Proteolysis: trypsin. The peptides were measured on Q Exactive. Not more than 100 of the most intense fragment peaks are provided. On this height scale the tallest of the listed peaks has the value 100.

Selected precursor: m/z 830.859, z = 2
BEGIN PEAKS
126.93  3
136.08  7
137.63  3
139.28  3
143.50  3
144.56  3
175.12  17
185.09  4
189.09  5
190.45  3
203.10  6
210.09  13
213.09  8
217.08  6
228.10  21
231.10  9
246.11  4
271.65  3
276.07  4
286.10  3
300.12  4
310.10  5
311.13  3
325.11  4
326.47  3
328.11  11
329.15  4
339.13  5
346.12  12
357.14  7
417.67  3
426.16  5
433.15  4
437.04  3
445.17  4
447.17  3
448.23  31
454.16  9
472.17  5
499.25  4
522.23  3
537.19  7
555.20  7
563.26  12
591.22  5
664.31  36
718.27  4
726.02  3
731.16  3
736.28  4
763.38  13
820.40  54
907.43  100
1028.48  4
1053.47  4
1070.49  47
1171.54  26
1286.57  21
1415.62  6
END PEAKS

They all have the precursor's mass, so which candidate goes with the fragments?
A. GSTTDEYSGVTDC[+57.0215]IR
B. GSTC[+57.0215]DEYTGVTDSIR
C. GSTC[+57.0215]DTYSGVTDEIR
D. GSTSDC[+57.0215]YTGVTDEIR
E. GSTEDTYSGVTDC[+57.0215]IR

Answer E: GSTEDTYSGVTDC[+57.0215]IR. The counts of b and y ions that match are 11 for A, 3 for B, 3 for C, 3 for D and 13 for E.

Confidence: confident
Peak identities:
136.08: imm Y
175.12: y1+
189.09: int ST
203.10: int TE-CO
213.09: int TE-H2O
217.08: int DT
228.10: b3-H2O+
231.10: int TE
246.11: b3+
276.07: int DC[+57.0215]
328.11: int TED-H2O
346.12: int TED
357.14: b4-H2O+
433.15: int STED
447.17: int TEDT
448.23: y3+
472.17: b5-H2O+
563.26: y4+
591.22: b6+
664.31: y5+
736.28: b7-H2O+
763.38: y6+
820.40: y7+
907.43: y8+
1053.47: y9-NH3+
1070.49: y9+
1171.54: y10+
1286.57: y11+
1415.62: y12+